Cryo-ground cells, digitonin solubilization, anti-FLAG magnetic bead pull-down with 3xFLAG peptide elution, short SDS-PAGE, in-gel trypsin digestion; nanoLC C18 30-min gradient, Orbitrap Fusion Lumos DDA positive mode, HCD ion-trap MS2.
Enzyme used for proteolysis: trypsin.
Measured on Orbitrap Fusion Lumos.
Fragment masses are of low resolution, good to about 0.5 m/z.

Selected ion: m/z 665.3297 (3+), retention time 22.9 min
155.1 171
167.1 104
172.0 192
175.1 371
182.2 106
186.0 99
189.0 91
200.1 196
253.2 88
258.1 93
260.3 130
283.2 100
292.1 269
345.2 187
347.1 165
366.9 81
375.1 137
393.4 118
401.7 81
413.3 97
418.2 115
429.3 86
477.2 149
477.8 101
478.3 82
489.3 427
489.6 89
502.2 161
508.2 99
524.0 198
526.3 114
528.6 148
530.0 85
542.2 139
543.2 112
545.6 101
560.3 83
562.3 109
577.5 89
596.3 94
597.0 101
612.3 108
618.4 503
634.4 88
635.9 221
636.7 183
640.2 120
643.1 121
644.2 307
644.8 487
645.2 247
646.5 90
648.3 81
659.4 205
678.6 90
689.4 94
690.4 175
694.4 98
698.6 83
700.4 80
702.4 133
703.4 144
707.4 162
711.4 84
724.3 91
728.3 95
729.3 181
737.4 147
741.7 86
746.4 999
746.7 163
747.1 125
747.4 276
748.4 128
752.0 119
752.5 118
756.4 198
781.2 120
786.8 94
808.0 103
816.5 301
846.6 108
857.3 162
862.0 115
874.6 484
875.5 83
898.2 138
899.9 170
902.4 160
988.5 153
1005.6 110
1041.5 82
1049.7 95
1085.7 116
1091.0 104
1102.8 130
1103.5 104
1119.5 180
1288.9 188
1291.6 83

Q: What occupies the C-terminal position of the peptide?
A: Arginine (R).

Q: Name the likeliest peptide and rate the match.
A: QAYKTDPANMKQEAATAR (firm, 99%)

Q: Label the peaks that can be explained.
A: y1 175.1; y4 418.2; y5 489.3; y6 618.4; y7 746.4; y8 874.6; y9 1005.6; y10 1119.5; y10(2+) 560.3; y12(2+) 644.8; y14(2+) 752.5; y15(2+) 816.5; y16(2+) 898.2; b2 200.1; b6 707.4; b3-H2O 345.2; b6-NH3 690.4